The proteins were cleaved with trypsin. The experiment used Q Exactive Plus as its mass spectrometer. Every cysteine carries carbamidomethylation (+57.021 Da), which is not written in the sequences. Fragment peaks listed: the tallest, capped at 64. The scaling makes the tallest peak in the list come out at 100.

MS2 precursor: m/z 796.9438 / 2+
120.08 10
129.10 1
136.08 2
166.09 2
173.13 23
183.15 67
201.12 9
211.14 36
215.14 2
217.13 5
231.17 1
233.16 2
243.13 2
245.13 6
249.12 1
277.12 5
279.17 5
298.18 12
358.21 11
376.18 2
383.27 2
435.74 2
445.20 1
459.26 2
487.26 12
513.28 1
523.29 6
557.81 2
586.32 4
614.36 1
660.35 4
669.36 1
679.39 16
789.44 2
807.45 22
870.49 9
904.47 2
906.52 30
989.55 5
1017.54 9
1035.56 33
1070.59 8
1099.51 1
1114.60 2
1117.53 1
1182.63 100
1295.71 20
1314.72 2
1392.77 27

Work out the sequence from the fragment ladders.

The precursor appears at m/z 796.9438 with charge 2+; its neutral mass is 1591.873 Da.

y ladder, starting at 19.018 for water plus a proton, read from the C-terminus:
y1 166.09: +147.07 = F
y2 279.17: +113.08 = L/I
y4 523.29: +244.12 = a mass that would fit F + P, or L/I + M
y5 679.39: +156.10 = R
y6 807.45: +128.06 = Q
y7 906.52: +99.07 = V
y8 1035.56: +129.04 = E
y9 1182.63: +147.07 = F
y10 1295.71: +113.08 = L/I
y11 1392.77: +97.06 = P
Remainder from the last y ion to MH+: 200.11 = a mass that would fit L/I + S, or T + V

Series: b; read from: N-terminus; start: a proton (1.007):
b2 201.12: +200.11 = a mass that would fit L/I + S, or T + V
b3 298.18: +97.06 = P
b 1070.59: +772.41 = unidentified residues
b 1314.72: +244.13 = a mass that would fit F + P, or L/I + M
Delta mass, final b ion to full peptide (MH+ minus water): 260.15 = a mass that would fit F + L/I

Combined: [gap 200.11]PLFEVQR[gap 244.13]LF. These steps give only the mass of each gap. L stands for leucine or isoleucine, which have the same mass.

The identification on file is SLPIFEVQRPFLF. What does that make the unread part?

Gap 200.11 -> SL (200.116)
Gap 244.13 -> PF (244.121)
Total: 1591.876 Da calculated, 1591.873 Da from the precursor.

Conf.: 99%
Annotation: 120.08 imm(F) | 166.09 y1 | 173.13 a2 | 183.15 internal LP-CO | 201.12 b2 | 211.14 internal LP | 217.13 internal PF-CO | 245.13 internal PF | 249.12 internal FE-CO | 277.12 internal FE | 279.17 y2 | 298.18 b3 | 358.21 internal PIF | 376.18 internal FEV | 487.26 internal PIFE | 513.28 internal EVQR | 523.29 y4 | 586.32 internal PIFEV | 669.36 b6-H2O | 679.39 y5 | 807.45 y6 | 906.52 y7 | 1017.54 y8-H2O | 1035.56 y8 | 1070.59 b9 | 1182.63 y9 | 1295.71 y10 | 1314.72 b11 | 1392.77 y11